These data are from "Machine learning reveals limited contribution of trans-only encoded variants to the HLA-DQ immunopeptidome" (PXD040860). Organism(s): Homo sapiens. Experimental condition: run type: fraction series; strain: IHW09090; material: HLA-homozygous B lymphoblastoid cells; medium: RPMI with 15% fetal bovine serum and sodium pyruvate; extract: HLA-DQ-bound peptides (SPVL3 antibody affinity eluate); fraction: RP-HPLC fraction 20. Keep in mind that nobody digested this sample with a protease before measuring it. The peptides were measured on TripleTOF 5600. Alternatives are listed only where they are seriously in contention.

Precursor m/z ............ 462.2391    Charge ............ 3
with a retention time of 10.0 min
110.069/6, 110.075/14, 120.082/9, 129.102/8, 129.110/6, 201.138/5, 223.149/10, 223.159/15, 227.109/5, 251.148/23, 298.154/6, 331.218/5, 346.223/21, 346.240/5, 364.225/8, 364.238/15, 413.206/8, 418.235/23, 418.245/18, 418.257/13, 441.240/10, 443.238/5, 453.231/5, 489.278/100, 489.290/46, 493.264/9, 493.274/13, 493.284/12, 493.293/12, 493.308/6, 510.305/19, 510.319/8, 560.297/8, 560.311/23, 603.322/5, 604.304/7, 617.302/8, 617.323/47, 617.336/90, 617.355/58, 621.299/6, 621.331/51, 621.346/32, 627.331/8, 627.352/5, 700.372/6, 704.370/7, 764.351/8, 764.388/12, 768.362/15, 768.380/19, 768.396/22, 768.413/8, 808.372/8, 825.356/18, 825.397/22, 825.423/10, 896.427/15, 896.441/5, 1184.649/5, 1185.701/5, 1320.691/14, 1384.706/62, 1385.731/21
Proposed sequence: HLLEQM(+15.99)GAASRVG (99%)
PTMs: oxidation on M6
Molecular formula: C57H97N19O19S
Calculated mass: 1383.6929 Da
Mass error: +1.9 ppm
Intensity explained: 48%
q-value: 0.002
Residues the ladder does not order: H1-L2, S10-G13
What each peak is: 110.069 -> immonium H | 223.159 -> a(2)+ | 251.148 -> b(2)+ | 346.223 -> b(3)-H2O+ | 364.238 -> b(3)+ | 413.206 -> b(7)++ | 418.245 -> y(4)+ | 489.278 -> y(5)+ | 493.274 -> b(4)+ | 560.311 -> y(6)+ | 603.322 -> b(5)-H2O+ | 604.304 -> b(5)-NH3+ | 617.336 -> y(7)+ | 621.331 -> b(5)+ | 700.372 -> y(8)-CH4SO+ | 704.370 -> b(6)-CH4SO+ | 768.362 -> b(6)+ | 808.372 -> b(7)-NH3+ | 825.397 -> b(7)+ | 896.427 -> b(8)+ | 1384.706 -> precursor+